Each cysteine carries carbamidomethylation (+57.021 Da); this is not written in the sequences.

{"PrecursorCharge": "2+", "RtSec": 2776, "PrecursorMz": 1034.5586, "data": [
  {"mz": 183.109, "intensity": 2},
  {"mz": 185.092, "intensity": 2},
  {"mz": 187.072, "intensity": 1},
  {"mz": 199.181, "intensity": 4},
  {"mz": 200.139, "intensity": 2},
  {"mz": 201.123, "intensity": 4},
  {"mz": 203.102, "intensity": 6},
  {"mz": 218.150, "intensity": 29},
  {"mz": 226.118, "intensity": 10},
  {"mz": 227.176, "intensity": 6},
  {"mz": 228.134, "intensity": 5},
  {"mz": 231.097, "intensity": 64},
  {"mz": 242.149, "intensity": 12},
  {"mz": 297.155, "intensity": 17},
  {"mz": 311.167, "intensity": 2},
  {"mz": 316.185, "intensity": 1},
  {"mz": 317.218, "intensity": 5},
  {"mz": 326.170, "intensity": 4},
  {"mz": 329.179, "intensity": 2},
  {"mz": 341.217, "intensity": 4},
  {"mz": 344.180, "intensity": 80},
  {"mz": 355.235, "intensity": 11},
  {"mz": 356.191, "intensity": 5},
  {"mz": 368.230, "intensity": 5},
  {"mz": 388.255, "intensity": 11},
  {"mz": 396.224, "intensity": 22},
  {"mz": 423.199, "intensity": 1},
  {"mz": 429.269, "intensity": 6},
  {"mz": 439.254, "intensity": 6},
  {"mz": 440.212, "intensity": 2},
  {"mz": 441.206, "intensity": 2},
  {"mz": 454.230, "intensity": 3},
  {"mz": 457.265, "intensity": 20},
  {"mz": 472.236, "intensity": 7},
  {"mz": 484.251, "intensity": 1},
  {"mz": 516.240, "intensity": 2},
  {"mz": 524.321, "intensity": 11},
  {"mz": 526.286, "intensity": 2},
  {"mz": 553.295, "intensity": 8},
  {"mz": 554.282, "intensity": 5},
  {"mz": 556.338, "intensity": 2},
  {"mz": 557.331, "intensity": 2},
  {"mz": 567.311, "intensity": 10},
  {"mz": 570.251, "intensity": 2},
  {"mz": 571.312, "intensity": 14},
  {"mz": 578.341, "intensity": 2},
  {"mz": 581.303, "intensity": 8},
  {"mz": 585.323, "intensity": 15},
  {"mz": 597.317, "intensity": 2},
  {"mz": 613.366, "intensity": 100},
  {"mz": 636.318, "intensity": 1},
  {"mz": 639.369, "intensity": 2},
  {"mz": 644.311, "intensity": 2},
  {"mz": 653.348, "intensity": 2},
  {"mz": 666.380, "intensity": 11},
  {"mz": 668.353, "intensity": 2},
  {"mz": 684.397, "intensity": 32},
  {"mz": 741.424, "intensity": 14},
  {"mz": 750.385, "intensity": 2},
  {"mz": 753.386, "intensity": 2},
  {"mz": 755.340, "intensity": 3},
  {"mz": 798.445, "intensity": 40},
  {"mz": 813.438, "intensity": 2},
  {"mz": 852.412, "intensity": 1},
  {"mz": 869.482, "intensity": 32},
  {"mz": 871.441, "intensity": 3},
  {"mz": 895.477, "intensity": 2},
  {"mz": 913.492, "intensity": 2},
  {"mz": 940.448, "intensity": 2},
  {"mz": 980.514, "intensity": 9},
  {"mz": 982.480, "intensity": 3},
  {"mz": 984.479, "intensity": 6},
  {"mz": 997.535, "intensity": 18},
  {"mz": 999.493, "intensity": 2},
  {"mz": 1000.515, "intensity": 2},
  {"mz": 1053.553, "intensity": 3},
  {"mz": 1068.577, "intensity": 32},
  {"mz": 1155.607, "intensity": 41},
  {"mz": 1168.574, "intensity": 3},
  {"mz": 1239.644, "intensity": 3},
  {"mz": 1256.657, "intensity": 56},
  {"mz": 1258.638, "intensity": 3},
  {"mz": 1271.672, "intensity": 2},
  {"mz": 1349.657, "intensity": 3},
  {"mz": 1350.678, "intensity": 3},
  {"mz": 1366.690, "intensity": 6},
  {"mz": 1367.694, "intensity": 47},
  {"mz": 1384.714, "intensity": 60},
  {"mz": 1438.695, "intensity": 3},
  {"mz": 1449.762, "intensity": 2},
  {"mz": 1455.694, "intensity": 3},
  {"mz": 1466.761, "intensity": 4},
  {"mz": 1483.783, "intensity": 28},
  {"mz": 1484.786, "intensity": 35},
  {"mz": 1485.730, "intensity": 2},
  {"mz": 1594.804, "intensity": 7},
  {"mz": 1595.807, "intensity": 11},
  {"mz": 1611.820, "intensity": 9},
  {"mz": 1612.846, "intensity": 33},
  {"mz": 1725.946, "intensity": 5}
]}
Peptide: TEIIQVQTSAQAGGAPQAVKA
Confidence: 99%
Modifications: none | Monoisotopic mass: 2067.0960 Da | Precursor mass error: +3.2 ppm | Share of listed intensity explained: 80% | Cleavages seen: 17 of 20 | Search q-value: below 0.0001 | Protein's organism: Sordaria macrospora
Matched peaks: internal-II-CO at 199.181; y2-H2O+ at 200.139; y2-NH3+ at 201.123; a2+ at 203.102; y2+ at 218.150; internal-PQ at 226.118; internal-II at 227.176; internal-QV at 228.134; b2+ at 231.097; internal-IQ at 242.149; internal-APQ at 297.155; a3+ at 316.185; y3+ at 317.218; b3-H2O+ at 326.170; internal-VQT at 329.179; internal-IQV at 341.217; b3+ at 344.180; internal-IIQ at 355.235; internal-QVQ at 356.191; y4+ at 388.255; internal-PQAV at 396.224; a4+ at 429.269; b4-H2O+ at 439.254; b4+ at 457.265; internal-PQAVK at 524.321; a5+ at 557.331; b5-H2O+ at 567.311; b5+ at 585.323; y6+ at 613.366; b6-H2O+ at 666.380; b6+ at 684.397; y8+ at 741.424; y9+ at 798.445; y10+ at 869.482; b8+ at 913.492; y11-NH3+ at 980.514; y11+ at 997.535; b10-H2O+ at 1053.553; y12+ at 1068.577; y13+ at 1155.607; y14+ at 1256.657; b14-H2O+ at 1366.690; b14+ at 1384.714; y16-NH3+ at 1466.761; y16+ at 1483.783; y16+ M+1 at 1484.786; y17-NH3+ at 1594.804; y17-NH3+ M+1 at 1595.807

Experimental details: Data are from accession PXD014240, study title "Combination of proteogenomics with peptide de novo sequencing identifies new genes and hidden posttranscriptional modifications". The sample was taken from Sordaria macrospora. Sample details: strain: R19027 (wild type); genotype: wild type; genome: PRJNA391581; material: mycelium; time: 7 days; medium: BMM liquid medium; method: trypsin digestion, pH 8. The peptides come from proteins digested with trypsin.